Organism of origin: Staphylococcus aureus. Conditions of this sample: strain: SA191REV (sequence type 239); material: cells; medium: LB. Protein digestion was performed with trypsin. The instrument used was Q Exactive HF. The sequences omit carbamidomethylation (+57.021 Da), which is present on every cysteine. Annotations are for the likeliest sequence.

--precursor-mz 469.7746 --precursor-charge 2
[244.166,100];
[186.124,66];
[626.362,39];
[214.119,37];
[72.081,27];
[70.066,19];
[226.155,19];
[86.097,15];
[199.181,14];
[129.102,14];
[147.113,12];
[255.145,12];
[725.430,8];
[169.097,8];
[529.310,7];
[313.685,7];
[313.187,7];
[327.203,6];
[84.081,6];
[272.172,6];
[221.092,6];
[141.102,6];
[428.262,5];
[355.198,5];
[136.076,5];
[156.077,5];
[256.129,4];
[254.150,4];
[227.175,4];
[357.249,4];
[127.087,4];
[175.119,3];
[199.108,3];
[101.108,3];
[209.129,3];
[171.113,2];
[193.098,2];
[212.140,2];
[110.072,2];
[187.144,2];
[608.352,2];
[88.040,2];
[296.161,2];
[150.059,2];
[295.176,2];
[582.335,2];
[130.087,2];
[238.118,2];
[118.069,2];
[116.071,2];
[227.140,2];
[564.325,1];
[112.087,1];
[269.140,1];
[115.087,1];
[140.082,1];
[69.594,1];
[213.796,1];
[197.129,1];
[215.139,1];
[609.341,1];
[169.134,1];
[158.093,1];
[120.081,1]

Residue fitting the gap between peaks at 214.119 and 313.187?
The residue mass of valine (V) is 99.068, which matches the gap of 99.068.

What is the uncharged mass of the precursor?
Mass (neutral) 937.535 Da, computed as (m/z − 1.00728) × 2.

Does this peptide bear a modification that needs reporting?
Nope.

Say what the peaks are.
175.12 [y1], 272.17 [y2], 428.26 [y4], 529.31 [y5], 626.36 [y6], 313.69 [y6(2+)], 725.43 [y7], 214.12 [b2], 313.19 [b3], 158.09 [y1-NH3], 255.15 [y2-NH3], 608.35 [y6-H2O], 609.34 [y6-NH3], 295.18 [b3-H2O], 296.16 [b3-NH3], 186.12 [a2], 169.13 [int VP-CO], 171.11 [int PT-CO], 197.13 [int VP], 199.11 [int PT], 238.12 [int PTG-H2O], 254.15 [int GVP], 256.13 [int PTG], 355.20 [int VPTG], 70.07 [Imm-P], 72.08 [Imm-V], 112.09 [Imm-R-NH3]

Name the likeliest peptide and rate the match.
NVVPTGVPR (confidence 0.99)

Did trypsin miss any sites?
No missed sites.

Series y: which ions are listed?
y1, y2, y4, y5, y6 and y7.